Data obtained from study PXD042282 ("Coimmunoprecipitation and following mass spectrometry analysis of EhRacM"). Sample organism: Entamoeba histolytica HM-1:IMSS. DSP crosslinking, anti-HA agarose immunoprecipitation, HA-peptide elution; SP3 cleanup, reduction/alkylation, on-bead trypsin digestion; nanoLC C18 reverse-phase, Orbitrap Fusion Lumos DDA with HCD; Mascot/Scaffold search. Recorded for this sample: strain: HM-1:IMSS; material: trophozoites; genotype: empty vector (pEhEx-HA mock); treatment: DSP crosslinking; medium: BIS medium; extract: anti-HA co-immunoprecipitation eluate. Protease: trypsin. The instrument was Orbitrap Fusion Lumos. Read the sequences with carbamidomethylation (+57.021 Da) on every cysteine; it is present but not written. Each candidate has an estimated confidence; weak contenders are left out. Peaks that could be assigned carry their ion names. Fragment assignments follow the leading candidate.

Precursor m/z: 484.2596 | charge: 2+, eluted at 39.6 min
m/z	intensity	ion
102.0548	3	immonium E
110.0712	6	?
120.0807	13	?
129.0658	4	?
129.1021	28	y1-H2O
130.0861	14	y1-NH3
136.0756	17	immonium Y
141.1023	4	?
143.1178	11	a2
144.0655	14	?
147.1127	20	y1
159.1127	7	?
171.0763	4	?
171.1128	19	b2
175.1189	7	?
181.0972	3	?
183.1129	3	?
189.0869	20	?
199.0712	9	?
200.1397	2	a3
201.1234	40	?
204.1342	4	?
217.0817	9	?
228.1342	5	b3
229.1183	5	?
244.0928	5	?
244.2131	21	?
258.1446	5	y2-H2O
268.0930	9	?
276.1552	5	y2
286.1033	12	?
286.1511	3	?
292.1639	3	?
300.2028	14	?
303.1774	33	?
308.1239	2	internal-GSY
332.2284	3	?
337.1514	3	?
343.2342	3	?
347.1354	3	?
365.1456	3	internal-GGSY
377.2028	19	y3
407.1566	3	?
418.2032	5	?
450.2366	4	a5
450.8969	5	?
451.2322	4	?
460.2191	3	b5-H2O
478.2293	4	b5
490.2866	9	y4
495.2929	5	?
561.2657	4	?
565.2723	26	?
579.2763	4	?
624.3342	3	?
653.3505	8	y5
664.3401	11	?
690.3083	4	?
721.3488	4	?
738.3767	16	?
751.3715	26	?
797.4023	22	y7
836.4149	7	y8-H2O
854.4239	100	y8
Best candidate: IGGSYLTEK
Posterior probability: 0.99
Mods: none
Mass error: +2.5 ppm
Matched intensity: 45%
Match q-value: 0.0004
Order taken from the database: none